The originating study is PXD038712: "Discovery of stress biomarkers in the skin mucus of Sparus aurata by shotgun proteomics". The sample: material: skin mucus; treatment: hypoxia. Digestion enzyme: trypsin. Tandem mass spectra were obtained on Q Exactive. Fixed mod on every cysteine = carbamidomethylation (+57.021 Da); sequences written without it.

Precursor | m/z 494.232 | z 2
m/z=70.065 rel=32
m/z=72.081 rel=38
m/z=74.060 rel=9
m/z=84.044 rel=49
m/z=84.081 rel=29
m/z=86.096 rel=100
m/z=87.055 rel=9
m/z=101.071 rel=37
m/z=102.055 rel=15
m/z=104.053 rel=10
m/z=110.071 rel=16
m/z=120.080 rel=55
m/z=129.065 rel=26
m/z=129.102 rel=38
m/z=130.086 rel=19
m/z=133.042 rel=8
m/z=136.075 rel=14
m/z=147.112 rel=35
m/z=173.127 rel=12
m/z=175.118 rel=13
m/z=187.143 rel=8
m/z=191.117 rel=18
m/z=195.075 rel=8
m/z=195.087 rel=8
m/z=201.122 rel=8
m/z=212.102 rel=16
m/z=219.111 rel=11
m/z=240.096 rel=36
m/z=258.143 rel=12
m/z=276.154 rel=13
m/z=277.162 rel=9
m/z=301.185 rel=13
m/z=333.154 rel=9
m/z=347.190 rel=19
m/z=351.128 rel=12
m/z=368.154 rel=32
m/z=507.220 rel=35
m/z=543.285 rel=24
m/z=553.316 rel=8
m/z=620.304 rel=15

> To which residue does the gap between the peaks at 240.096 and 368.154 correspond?
Gap 128.058: glutamine (Q), residue mass 128.059.

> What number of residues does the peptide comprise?
Its length is 8 residues.

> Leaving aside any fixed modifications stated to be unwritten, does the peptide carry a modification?
Modified: yes (cyclisation to pyroglutamate on the N-terminus).

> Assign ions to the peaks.
y1 = 147.112 | y2 = 276.154 | y3 = 347.190 | y4 = 507.220 | y5 = 620.304 | b2 = 240.096 | b3 = 368.154 | y1-H2O = 129.102 | y1-NH3 = 130.086 | y2-H2O = 258.143 | b3-NH3 = 351.128 | a1 = 84.044 | a2 = 212.102 | Imm-K-NH3 = 84.081 | Imm-L/I = 86.096 | Imm-Q = 101.071 | Imm-E = 102.055 | Imm-C(cam) = 133.042

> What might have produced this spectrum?
1. (-17.03)-QQQLCAEK - 99%

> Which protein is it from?
Myosin-9 (MYH9, A0A671YF98), residues 884 to 891.

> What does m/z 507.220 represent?
The annotation at m/z 507.220 is y4, which stands for the last 4 residues (CAEK), charge 1+.

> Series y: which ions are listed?
y1, y2, y3, y4 and y5.

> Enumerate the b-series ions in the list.
b2 and b3.